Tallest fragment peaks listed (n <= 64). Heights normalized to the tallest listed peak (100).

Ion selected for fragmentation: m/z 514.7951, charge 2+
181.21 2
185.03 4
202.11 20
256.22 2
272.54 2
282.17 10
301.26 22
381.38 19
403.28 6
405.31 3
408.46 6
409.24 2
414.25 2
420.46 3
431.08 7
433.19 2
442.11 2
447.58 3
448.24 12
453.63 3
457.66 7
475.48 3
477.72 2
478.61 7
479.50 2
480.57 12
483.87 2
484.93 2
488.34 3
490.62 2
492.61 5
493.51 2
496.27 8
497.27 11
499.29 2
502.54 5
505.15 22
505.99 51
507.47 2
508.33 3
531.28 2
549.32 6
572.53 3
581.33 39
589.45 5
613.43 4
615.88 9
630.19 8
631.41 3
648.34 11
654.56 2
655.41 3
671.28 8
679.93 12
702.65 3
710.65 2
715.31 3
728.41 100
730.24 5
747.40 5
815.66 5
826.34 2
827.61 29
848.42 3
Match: SNVFTVVTR[+6.0201]
Certainty: 99%
Not ruled out: none
Modifications: a heavy SILAC label on R9 | Monoisotopic mass: 1027.5758 Da | Mass error: -0.1 ppm | Explained intensity: 62% | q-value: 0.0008 | Protein: Filamin-B (Flnb, Q80X90) | Location: 1346-1354 | Species: Mus musculus | Measured neutral mass: 1027.576 Da
Matched peaks: {"y6": 728.41, "prec-18^2": 505.99, "y5": 581.33, "y7": 827.61, "b3": 301.26, "b2": 202.11, "y3": 381.38, "y4": 480.57, "b4": 448.24, "b6": 648.34, "y2": 282.17, "b5": 549.32, "b7": 747.40, "b2-17": 185.03, "b8": 848.42, "b5-18": 531.28, "y1": 181.21}

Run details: In terms of species, the sample is from Mus musculus. Sample details: strain: TtT/GF; material: cultured cells; silac mix: vehicle (light) and SB431542 TGFβ receptor I inhibitor (heavy); fraction: fraction 20. Protease used: trypsin. The measurements were made on LTQ Orbitrap. Fragment masses are of low resolution, good to about 0.5 m/z.